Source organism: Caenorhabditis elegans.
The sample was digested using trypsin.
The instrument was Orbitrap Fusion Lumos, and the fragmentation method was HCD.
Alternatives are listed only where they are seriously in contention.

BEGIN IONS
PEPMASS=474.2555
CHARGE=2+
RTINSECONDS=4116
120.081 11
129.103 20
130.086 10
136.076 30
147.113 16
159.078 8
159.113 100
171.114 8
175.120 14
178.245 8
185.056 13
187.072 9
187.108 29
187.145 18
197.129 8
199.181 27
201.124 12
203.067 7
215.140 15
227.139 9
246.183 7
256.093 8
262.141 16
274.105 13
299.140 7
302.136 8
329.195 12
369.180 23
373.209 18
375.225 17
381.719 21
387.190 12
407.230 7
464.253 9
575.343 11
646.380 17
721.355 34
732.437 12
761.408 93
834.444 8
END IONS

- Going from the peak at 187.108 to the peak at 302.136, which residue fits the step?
  That is a gap of 115.028, so it matches aspartate (D) (residue mass 115.027).

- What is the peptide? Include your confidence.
  - SVDASLLDK 0.99

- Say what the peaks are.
  159.113 a2+, 761.408 y7+, 187.108 b2+, 129.103 y1-H2O+, 646.380 y6+, 375.225 y3+, 262.141 y2+, 147.113 y1+, 274.105 DAS internal, 201.124 SL internal, 387.190 DASL internal, 575.343 y5+, 130.086 y1-NH3+, 187.072 DA internal, 159.078 AS internal, 302.136 b3+, 256.093 DAS-H2O internal